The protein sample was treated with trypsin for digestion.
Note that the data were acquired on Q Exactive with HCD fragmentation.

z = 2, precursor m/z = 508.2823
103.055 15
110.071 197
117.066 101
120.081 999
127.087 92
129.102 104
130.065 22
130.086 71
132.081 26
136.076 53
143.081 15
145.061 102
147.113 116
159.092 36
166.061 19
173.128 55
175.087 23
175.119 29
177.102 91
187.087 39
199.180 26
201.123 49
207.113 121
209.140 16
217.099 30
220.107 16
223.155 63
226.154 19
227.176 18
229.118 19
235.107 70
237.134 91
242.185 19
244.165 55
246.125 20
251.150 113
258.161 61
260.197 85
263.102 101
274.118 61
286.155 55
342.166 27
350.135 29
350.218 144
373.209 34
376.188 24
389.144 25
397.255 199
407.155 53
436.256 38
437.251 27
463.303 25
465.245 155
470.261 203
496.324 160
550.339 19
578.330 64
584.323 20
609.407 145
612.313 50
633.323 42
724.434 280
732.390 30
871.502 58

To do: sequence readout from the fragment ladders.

Charge 2+ and m/z 508.2823 put the neutral mass of the precursor at 1014.550 Da.

The y series is read from the C-terminus and starts from water plus a proton (19.018):
y1 147.113: +128.095 = K
y2 260.197: +113.084 = L/I
y3 397.255: +137.058 = H
y4 496.324: +99.069 = V
y5 609.407: +113.083 = L/I
y6 724.434: +115.027 = D
y7 871.502: +147.068 = F
Delta mass, final y ion to intact peptide (MH+): 144.06 = a gap, perhaps G + S

Here is the b series, read from the N-terminus and starting from a proton (1.007):
b2 145.061: +144.054 = a gap, perhaps G + S
b4 407.155: +262.094 = a gap, perhaps D + F, or M + M

These steps get as far as {144.054}FDLVHLK, leaving the gaps open. I and L are not distinguished.

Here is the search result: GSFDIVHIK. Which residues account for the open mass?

144.054 = GS (calculated 144.053)
The whole peptide comes to 1014.550 Da, against 1014.550 measured.

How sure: 99%
Ions assigned:
110.07 → Imm-H
117.07 → a2
120.08 → Imm-F
129.10 → y1-H2O
130.09 → y1-NH3
145.06 → b2
147.11 → y1
201.12 → internal-DI-CO
207.11 → internal-SF-CO
209.14 → internal-VH-CO
217.10 → internal-SF-H2O
223.16 → internal-HI-CO
229.12 → internal-DI
235.11 → internal-SF
237.13 → internal-VH
242.19 → y2-H2O
251.15 → internal-HI
260.20 → y2
263.10 → internal-FD
274.12 → b3-H2O
350.14 → internal-SFD
350.22 → internal-IVH
376.19 → internal-FDI
389.14 → b4-H2O
397.26 → y3
407.16 → b4
436.26 → y7(2+)
463.30 → internal-IVHI
465.25 → internal-DIVH
496.32 → y4
609.41 → y5
724.43 → y6
871.50 → y7